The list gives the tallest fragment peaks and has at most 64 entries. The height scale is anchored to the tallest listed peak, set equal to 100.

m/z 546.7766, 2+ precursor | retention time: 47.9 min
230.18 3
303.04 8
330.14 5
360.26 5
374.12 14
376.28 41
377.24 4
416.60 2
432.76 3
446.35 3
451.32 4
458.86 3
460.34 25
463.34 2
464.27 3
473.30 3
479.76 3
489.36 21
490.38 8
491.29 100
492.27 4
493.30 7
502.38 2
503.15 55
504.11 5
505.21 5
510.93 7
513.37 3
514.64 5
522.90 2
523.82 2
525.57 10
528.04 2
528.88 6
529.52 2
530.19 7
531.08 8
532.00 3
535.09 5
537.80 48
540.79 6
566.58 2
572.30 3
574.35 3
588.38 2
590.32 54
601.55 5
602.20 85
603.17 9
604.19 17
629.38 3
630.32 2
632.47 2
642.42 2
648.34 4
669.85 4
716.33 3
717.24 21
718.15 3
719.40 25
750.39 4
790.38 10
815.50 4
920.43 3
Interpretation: (+42.01)-MEAEVDK(+229.16) (confidence 99%)
Elemental formula: C43[13C]4H78N9[15N]O17S; Monoisotopic mass: 1091.5372 Da; Share of listed intensity explained: 72%; Protein: Spindle and kinetochore-associated protein 2 (SKA2, Q8WVK7); Protein positions: 1-7; Order taken from the database: none
Assigned peaks:
- 491.29: y2
- 602.20: b5
- 503.15: b4
- 590.32: y3
- 537.80: p-H2O++
- 376.28: y1
- 719.40: y4
- 460.34: y6++
- 717.24: b6
- 374.12: b3
- 790.38: y5
- 603.17: b5 isotope
- 303.04: b2
- 504.11: b4 isotope
- 377.24: y1 isotope
- 492.27: y2 isotope
- 473.30: y2-H2O
- 718.15: b6 isotope
- 572.30: y3-H2O

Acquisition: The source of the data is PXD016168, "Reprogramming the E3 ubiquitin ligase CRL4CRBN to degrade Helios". Sample origin: Homo sapiens. Sample conditions: run type: fraction series; strain: Jurkat; material: cells; health: T-cell acute lymphoblastic leukemia cell line; time: 4 hours; tmt channels: vehicle (DMSO) x3, ALV1 1 µM, ALV2 1 µM; fraction: 1. Enzymatic digestion was performed using trypsin. Acquisition details: instrument Orbitrap Fusion Lumos, fragmentation CID. Low-resolution MS/MS; allow 0.5 m/z on fragment masses.